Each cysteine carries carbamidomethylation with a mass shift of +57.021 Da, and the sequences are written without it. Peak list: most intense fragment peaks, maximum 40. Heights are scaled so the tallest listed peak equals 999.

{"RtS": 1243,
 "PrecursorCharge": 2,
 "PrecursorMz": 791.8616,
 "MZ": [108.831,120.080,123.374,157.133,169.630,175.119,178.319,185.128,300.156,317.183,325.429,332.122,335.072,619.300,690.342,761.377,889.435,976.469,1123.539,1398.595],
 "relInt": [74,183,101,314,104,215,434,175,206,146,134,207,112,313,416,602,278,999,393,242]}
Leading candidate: ALDCFSQAASEVER
Probability correct: 99%
PTMs: only the fixed ones | Formula: C65H103N19O25S | Explained intensity: 77% | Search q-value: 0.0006 | Observed mass: 1581.709 Da | Residues whose order the peaks leave open: A1-L2, S10-E13
Marked peaks: {"120.080": "imm(F)", "157.133": "a2", "175.119": "y1", "185.128": "b2", "300.156": "b3", "619.300": "y5", "690.342": "y6", "761.377": "y7", "889.435": "y8", "976.469": "y9", "1123.539": "y10", "1398.595": "y12"}

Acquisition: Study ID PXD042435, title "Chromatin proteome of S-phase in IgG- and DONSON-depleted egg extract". This one is from Xenopus laevis. The sample: material: egg extract replicating chromatin; fraction: band 05. Digestion protease: trypsin. Instrument used: Orbitrap Fusion Lumos.